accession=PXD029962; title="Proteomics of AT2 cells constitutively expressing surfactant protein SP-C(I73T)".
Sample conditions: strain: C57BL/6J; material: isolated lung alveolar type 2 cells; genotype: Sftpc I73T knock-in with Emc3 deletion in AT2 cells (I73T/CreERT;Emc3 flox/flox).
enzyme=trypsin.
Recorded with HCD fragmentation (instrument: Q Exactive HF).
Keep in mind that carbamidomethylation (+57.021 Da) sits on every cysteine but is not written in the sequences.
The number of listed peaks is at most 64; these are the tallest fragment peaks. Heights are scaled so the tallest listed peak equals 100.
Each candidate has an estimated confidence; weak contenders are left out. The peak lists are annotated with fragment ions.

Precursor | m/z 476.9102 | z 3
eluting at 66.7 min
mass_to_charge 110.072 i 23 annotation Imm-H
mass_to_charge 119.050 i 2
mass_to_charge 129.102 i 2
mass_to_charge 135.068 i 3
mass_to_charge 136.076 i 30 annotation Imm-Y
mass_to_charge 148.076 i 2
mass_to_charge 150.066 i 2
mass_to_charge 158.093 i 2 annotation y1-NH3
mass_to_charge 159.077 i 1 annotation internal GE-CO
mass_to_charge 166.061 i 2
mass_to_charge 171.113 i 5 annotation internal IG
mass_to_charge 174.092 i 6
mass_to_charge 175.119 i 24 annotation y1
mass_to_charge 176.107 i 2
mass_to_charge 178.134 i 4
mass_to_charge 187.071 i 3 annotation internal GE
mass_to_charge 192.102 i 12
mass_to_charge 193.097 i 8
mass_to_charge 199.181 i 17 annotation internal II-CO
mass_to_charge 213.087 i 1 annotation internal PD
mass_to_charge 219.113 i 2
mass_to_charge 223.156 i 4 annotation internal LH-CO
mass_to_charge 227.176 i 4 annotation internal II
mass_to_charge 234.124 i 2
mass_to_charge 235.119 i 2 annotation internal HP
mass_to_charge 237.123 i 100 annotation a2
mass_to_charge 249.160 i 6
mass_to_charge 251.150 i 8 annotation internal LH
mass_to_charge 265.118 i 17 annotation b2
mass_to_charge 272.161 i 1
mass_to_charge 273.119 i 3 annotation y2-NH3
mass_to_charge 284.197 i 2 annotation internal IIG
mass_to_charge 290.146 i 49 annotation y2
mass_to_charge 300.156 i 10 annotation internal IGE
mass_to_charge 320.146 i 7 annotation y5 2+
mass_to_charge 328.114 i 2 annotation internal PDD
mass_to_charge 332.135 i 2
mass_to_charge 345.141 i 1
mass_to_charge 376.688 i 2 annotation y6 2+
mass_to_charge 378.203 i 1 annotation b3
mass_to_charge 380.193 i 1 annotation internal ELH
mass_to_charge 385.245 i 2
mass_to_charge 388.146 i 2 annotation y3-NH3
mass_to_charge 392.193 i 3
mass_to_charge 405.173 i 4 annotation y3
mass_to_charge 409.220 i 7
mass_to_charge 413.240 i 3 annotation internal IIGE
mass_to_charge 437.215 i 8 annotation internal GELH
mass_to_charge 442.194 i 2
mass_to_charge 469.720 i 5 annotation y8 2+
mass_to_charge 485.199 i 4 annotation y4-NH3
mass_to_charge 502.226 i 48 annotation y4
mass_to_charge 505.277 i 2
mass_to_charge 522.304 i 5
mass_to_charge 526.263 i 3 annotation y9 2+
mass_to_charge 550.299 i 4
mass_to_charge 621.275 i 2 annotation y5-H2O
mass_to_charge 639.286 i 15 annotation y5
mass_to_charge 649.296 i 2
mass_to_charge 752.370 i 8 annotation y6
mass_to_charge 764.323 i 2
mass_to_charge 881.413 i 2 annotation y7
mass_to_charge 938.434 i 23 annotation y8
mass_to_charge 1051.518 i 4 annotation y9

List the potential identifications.
#1 TYIIGELHPDDR | 0.99